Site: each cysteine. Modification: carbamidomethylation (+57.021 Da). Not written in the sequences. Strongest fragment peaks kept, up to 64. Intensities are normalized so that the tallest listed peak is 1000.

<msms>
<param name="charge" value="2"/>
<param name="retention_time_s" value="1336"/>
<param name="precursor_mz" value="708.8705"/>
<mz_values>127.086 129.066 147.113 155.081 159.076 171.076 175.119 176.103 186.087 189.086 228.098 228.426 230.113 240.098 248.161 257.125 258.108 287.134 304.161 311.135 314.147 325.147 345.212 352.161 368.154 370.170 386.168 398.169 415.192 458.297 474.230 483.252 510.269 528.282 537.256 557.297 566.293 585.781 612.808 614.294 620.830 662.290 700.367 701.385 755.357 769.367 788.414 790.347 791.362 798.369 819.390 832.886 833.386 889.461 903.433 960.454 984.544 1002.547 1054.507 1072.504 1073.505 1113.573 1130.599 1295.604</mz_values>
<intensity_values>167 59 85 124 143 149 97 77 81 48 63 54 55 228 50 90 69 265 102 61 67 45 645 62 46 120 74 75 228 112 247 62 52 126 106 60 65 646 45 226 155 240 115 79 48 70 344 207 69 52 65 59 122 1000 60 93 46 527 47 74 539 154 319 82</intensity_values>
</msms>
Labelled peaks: 147.113 (y1), 248.161 (y2), 345.212 (y3), 458.297 (y4), 701.385 (y6), 788.414 (y7), 889.461 (y8), 1002.547 (y9), 1130.599 (y10), 159.076 (b2), 287.134 (b3), 415.192 (b4), 528.282 (b5), 984.544 (y9-H2O), 1113.573 (y10-NH3), 557.297 (y10-NH3++), 620.830 (y11-H2O++), 398.169 (b4-NH3), 510.269 (b5-H2O), 1054.507 (b10-H2O), 171.076 (TS-H2O internal), 186.087 (GQ internal), 189.086 (TS internal), 257.125 (QQ internal), 314.147 (GQQ internal)
Proposed sequence: TGQQLTSDQLPTK [99%]
Mods: none; Elemental formula: C59H101N17O23; Precursor neutral mass: 1415.726 Da; Order not fixed by the main ion series: T1-G2, D8-Q9

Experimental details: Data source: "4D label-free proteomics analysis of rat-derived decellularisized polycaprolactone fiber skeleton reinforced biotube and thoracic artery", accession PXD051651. This sample is of Rattus norvegicus origin. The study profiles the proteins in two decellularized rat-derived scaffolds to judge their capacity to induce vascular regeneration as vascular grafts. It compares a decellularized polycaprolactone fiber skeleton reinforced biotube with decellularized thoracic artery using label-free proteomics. Experimental condition: material: decellularized polycaprolactone fiber reinforced biotube. The peptides result from digestion with trypsin. The peptide ions were fragmented by HCD; the mass spectrometer was Orbitrap Fusion.